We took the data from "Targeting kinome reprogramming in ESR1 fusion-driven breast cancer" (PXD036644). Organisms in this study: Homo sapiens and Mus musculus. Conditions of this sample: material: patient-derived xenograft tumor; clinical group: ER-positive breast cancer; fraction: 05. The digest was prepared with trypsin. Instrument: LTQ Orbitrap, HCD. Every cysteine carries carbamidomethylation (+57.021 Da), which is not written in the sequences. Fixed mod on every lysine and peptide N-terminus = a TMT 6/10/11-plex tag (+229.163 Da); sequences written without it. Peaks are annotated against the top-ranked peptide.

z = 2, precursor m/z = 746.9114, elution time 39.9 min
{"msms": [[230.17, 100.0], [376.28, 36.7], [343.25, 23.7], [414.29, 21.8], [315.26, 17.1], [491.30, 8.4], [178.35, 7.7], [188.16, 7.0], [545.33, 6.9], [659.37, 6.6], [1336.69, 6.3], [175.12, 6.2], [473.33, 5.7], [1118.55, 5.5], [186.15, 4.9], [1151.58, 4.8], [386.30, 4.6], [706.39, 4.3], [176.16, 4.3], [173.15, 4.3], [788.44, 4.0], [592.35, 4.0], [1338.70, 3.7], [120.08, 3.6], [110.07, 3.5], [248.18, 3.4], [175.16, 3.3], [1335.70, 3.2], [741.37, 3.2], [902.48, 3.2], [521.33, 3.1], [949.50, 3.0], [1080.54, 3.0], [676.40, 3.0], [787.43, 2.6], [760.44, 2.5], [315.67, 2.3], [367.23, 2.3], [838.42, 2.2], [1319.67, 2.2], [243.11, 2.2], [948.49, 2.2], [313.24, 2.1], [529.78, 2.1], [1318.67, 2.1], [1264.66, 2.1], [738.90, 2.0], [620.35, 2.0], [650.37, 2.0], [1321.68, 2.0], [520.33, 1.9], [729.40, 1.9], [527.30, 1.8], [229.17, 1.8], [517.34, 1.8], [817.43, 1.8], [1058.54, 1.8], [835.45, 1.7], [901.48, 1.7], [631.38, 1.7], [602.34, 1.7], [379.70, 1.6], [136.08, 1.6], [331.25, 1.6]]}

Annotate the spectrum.
376.28 is y1 | 491.30 is y2 | 592.35 is y3 | 706.39 is y4 | 948.49 is y6 | 343.25 is b1 | 414.29 is b2 | 545.33 is b3 | 659.37 is b4 | 787.43 is b5 | 901.48 is b6 | 817.43 is y5-NH3 | 315.26 is a1 | 386.30 is a2 | 517.34 is a3 | 631.38 is a4 | 230.17 is tag ion

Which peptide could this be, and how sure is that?
LAMNQNTDK (prob. 99%)